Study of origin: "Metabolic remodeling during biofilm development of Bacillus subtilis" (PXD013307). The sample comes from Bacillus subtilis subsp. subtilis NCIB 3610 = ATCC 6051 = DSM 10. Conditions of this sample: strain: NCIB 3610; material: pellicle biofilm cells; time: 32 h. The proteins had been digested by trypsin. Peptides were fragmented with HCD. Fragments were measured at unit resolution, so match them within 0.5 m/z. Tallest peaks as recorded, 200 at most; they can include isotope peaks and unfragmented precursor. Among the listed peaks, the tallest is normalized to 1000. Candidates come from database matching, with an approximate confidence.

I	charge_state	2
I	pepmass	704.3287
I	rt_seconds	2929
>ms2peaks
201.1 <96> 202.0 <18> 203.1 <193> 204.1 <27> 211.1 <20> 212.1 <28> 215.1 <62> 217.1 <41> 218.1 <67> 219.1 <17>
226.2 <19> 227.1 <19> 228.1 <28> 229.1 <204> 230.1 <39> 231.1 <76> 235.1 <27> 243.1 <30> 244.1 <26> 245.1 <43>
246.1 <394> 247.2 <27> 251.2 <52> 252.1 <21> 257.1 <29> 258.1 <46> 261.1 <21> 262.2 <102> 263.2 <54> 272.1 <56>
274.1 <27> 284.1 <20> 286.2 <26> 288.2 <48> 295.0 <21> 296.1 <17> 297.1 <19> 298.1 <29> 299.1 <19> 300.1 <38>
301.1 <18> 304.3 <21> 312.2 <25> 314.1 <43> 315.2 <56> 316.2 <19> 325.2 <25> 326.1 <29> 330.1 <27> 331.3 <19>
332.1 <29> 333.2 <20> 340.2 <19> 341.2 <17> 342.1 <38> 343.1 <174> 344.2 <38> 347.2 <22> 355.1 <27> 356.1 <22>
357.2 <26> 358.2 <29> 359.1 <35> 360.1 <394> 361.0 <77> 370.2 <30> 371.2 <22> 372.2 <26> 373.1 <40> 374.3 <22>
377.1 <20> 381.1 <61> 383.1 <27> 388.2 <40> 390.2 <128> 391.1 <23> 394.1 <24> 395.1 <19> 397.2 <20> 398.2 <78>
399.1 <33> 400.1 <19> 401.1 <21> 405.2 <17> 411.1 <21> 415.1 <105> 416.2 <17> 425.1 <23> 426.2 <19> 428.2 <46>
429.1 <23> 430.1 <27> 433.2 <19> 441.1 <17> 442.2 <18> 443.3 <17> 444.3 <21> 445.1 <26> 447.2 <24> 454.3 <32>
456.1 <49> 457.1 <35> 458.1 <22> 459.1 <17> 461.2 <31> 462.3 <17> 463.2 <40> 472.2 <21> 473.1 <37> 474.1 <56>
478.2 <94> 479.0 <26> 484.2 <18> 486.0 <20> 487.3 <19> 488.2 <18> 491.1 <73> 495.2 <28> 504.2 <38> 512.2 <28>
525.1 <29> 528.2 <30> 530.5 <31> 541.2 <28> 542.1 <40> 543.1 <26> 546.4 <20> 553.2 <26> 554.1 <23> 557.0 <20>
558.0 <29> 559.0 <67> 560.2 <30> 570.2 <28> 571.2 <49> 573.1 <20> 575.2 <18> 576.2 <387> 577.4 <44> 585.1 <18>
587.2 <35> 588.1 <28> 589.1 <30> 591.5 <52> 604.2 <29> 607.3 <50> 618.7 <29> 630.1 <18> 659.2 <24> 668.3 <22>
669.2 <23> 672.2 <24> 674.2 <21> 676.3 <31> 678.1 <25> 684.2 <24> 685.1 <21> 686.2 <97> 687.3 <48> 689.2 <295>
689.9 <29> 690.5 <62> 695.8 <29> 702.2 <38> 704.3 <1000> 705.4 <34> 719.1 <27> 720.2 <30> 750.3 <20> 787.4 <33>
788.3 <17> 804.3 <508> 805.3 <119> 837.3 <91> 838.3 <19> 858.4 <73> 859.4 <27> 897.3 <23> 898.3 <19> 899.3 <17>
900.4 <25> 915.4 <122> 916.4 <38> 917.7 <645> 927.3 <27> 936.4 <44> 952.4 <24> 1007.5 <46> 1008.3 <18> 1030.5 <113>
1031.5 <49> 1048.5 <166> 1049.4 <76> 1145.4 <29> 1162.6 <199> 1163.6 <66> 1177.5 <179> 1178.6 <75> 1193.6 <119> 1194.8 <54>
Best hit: MNNMLDIWQSR (very high)
Modifications: none
Elemental formula: C59H94N18O18S2
Theoretical neutral mass: 1406.6435 Da
Error: -0.5 ppm
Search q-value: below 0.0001
Protein: Protein EcsB (ecsB, P55340)
Position in protein: 1-11
Taxon: Bacillus subtilis
Neutral mass: 1406.643 Da
Ion assignments: 917.7 y7 | 804.3 y6 | 246.1 b2 | 360.1 b3 | 576.2 y4 | 689.2 y5 | 229.1 b2-NH3 | 1162.6 y9 | 343.1 b3-NH3 | 1048.5 y8 | 390.2 y3 | 805.3 y6 iso1 | 262.2 y2 | 361.0 b3 iso1 | 1049.4 y8 iso1 | 491.1 b4 | 218.1 a2 | 1163.6 y9 iso1 | 474.1 b4-NH3 | 463.2 a4 | 342.1 b3-H2O | 702.2 b6-NH3 | 473.1 b4-H2O | 587.2 b5-NH3 | 332.1 a3 | 228.1 b2-H2O | 391.1 y3 iso1